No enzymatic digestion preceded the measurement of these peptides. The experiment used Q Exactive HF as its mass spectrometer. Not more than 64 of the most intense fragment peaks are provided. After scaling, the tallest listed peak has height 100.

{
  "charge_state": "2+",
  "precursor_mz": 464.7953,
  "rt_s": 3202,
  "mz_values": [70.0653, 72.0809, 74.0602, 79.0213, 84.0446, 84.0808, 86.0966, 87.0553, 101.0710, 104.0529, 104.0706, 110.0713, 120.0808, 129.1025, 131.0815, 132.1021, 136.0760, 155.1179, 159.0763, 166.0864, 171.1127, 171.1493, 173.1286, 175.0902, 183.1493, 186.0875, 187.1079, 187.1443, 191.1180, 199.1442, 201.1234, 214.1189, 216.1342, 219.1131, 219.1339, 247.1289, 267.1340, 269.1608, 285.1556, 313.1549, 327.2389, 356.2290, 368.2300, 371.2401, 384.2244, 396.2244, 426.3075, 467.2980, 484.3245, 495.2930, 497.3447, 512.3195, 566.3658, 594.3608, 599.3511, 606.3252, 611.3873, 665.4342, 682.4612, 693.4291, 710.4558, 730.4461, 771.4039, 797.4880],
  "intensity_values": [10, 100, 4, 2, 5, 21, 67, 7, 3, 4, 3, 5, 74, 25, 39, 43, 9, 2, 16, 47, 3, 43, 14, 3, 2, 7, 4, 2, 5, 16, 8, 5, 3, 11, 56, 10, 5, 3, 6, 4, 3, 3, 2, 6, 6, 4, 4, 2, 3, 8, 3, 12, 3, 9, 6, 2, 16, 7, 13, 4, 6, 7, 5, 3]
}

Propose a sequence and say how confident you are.
VVKVANVSL [99%]

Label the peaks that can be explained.
immonium V (72.0809) | immonium L/I (86.0966) | y2 (219.1339) | a2 (171.1493) | y1 (132.1021) | immonium K-17 (84.0808) | b2 (199.1442) | b6 (611.3873) | a7 (682.4612) | b6-17 (594.3608) | y2-18 (201.1234) | int(AN) (186.0875) | y7 (730.4461) | immonium N (87.0553) | b7 (710.4558) | int(VAN) (285.1556) | int(VANV) (384.2244) | int(NV) (214.1189) | b4 (426.3075) | int(VS) (187.1079) | b7-17 (693.4291) | b8 (797.4880) | b5 (497.3447) | b3 (327.2389) | int(VA) (171.1127)

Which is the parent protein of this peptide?
Small ribosomal subunit protein uS12 (RPS23, P62266, Homo sapiens), residues 122 to 130.

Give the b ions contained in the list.
b2, b3, b4, b5, b6, b7 and b8.

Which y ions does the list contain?
y1, y2 and y7.

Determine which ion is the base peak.
The peak at m/z 72.0809 is assigned to immonium V, which represents the immonium ion of valine.